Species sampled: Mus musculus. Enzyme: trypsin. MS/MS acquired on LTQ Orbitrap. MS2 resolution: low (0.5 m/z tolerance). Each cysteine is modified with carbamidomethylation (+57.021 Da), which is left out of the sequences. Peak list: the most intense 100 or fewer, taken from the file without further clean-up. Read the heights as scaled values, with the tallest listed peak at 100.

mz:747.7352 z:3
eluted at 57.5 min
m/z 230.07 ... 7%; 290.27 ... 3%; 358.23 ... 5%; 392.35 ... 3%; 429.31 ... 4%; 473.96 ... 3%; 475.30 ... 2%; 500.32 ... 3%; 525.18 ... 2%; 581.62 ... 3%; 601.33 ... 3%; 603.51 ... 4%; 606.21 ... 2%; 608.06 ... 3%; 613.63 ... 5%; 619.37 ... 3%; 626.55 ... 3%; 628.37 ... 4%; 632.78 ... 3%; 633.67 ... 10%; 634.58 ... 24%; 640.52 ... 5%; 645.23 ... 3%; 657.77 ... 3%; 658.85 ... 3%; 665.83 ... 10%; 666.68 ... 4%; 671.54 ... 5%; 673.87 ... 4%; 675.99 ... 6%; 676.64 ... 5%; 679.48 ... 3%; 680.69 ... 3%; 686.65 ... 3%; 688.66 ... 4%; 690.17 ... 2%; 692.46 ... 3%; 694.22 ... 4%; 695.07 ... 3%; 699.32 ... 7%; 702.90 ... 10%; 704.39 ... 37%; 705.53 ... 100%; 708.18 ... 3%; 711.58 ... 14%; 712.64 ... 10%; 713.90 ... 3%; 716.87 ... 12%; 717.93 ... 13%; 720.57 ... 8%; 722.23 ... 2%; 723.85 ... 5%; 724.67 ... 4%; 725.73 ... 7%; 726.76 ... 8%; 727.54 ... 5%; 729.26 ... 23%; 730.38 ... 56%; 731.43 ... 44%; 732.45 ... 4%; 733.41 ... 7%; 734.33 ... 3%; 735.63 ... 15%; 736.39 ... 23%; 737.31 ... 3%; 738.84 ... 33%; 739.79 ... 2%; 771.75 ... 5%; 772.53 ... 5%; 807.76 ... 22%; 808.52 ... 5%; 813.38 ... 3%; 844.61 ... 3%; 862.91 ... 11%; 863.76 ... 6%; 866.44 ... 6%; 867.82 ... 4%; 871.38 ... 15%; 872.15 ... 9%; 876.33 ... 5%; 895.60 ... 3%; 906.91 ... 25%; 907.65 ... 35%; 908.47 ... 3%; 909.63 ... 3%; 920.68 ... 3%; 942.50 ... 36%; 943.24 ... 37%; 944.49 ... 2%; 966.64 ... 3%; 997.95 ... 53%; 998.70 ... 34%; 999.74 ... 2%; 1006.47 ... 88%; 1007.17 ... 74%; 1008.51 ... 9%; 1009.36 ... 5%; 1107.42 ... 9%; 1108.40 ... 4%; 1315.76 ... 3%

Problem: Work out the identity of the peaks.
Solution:
| m/z | ion |
|---|---|
| 230.07 | b2+ |
| 290.27 | y2+ |
| 358.23 | b3+ |
| 429.31 | b4+ |
| 500.32 | b5+ |
| 628.37 | b6+ |
| 807.76 | y14++ |
| 813.38 | b8+ |
| 844.61 | y7+ |
| 862.91 | y15-H2O++ or y15-NH3++ |
| 871.38 | y15++ |
| 906.91 | y16++ |
| 942.50 | y17++ |
| 1006.47 | y18++ |
| 1315.76 | y11+ |

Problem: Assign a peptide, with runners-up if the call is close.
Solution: TQQAAQANITLQEQIEAIHK[Label:13C(6)]
P(correct): 0.99